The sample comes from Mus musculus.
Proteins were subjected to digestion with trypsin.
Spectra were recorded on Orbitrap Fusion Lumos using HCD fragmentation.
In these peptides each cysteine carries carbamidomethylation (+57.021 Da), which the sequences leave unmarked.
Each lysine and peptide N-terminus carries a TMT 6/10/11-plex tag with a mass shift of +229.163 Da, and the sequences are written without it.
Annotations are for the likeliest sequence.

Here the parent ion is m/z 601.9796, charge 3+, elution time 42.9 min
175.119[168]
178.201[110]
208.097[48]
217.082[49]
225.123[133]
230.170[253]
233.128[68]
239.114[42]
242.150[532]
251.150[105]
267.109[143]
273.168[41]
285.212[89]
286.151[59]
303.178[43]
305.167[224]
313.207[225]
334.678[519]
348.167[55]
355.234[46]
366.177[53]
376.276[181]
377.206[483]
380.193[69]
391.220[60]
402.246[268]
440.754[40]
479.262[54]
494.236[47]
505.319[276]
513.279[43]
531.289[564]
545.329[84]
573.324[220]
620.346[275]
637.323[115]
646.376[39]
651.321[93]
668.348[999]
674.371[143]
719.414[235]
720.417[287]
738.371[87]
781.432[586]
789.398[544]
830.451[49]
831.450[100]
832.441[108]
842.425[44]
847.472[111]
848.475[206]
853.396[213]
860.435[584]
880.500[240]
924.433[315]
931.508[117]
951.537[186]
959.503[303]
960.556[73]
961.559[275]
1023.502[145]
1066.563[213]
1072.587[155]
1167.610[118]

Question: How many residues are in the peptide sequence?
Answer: Residue count: 13.

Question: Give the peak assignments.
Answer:
y1 +R	175.119
y2 +Q	303.178
y3 +V	402.246
y4 +E	531.289
y5 +H	668.348
y5(2+)	334.678
y6 +I	781.432
y6(2+)	391.220
y7 +V	880.500
y7(2+)	440.754
y8 +A	951.537
y9 +N[+0.9840]	1066.563
y10 +T	1167.610
b1 +M[+15.9949]	377.206
b3 +PY	637.323
b4 +T	738.371
b5 +N[+0.9840]	853.396
b6 +A	924.433
b7 +V	1023.502
y2-NH3	286.151
y4-H2O	513.279
y5-NH3	651.321
b3-CH4SO	573.324
b4-CH4SO	674.371
b5-CH4SO	789.398
b6-CH4SO	860.435
b7-CH4SO	959.503
b8-CH4SO	1072.587
internal TN[+0.9840]	217.082
internal HE-CO	239.114
internal IH	251.150
internal HE	267.109
internal HEV-H2O	348.167
internal HEV	366.177
internal IHE	380.193
internal VIHE	479.262
internal HEVQ	494.236
intact tag	230.170

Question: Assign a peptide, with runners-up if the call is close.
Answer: M[+15.9949]PYTN[+0.9840]AVIHEVQR
Reliability: confident, 99%
Alternatives: none close

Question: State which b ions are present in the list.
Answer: b1, b3, b4, b5, b6 and b7.

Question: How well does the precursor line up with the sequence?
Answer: -1.0 ppm, based on a calculated m/z of 601.9802.

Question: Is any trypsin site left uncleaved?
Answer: No.

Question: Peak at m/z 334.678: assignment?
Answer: m/z 334.678 corresponds to y5(2+), i.e. the last 5 residues (HEVQR), charge 2+.